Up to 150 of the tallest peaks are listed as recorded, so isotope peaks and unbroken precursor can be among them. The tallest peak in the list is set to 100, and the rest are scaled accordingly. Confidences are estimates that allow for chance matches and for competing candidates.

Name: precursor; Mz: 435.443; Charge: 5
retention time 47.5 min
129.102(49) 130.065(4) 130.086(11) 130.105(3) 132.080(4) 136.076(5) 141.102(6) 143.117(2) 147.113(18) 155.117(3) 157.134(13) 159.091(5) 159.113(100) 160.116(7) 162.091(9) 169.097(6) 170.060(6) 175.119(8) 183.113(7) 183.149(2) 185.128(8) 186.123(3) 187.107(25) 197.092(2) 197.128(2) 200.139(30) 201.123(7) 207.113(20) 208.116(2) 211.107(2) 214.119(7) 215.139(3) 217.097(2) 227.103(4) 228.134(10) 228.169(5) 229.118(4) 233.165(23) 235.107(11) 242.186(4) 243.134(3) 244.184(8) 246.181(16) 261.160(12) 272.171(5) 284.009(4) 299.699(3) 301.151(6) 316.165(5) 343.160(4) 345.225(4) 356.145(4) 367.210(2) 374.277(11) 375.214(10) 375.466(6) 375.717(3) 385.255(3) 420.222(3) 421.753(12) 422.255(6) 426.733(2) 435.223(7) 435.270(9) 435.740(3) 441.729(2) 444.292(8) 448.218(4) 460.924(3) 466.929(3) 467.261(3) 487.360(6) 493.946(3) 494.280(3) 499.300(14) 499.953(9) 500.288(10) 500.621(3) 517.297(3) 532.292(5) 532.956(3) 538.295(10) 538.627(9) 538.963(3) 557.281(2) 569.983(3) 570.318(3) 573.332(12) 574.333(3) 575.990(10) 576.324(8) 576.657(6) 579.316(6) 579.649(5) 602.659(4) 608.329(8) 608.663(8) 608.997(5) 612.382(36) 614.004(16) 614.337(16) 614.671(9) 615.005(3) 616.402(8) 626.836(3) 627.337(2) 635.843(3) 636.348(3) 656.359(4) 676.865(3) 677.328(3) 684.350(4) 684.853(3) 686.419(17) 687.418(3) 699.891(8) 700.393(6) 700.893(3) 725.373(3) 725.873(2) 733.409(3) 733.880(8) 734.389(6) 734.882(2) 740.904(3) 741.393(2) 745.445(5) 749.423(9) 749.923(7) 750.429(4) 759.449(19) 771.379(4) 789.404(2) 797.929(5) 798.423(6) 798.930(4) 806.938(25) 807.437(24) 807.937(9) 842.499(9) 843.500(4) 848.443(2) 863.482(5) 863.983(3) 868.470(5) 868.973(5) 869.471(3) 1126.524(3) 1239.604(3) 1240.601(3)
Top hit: FSVNLDVKH[+57.0215]FSPEELKVK, probability 0.65
Neutral mass: 2172.179 Da
Assignments: {"129.102": "y1-H2O", "130.086": "y1-NH3", "130.105": "y1-H2O isotope", "147.113": "y1", "207.113": "a2", "208.116": "a2 isotope", "217.097": "b2-H2O", "228.169": "y2-H2O", "235.107": "b2", "244.184": "y4++", "246.181": "y2", "299.699": "y5-H2O++", "301.151": "int SVN", "316.165": "b3-H2O", "343.160": "int NLD", "356.145": "int PEE", "374.277": "y3", "420.222": "a4", "421.753": "y7++", "422.255": "y7++ isotope", "448.218": "b4", "466.929": "y11+++", "467.261": "y11+++ isotope", "487.360": "y4", "499.953": "y12+++", "500.288": "y12+++ isotope", "500.621": "y12+++ 2nd isotope", "538.295": "y13+++", "538.627": "y13+++ isotope", "538.963": "y13+++ 2nd isotope", "557.281": "int KH[+57.0215]FS", "575.990": "y14+++", "576.324": "y14+++ isotope", "576.657": "y14+++ 2nd isotope", "614.004": "y15+++", "614.337": "y15+++ isotope", "614.671": "y15+++ 2nd isotope", "615.005": "y15+++ 3rd isotope", "616.402": "y5", "626.836": "y10-H2O++", "627.337": "y10-H2O++ isotope", "635.843": "y10++", "636.348": "y10++ isotope", "699.891": "y11++", "700.393": "y11++ isotope", "700.893": "y11++ 2nd isotope", "740.904": "y12-NH3++", "745.445": "y6", "749.423": "y12++", "749.923": "y12++ isotope", "750.429": "y12++ 2nd isotope", "797.929": "y13-H2O++", "798.423": "y13-NH3++", "798.930": "y13-NH3++ isotope", "806.938": "y13++", "807.437": "y13++ isotope", "807.937": "y13++ 2nd isotope", "842.499": "y7", "843.500": "y7 isotope", "863.482": "y14++", "863.983": "y14++ isotope"}

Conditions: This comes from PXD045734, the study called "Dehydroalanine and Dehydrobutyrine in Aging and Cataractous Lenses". The sample comes from Homo sapiens. Experimental condition: material: lens fiber cells; extract: urea-insoluble fraction; lens region: cortex. Digestion protease: trypsin. How were the spectra acquired? On Q Exactive, using HCD.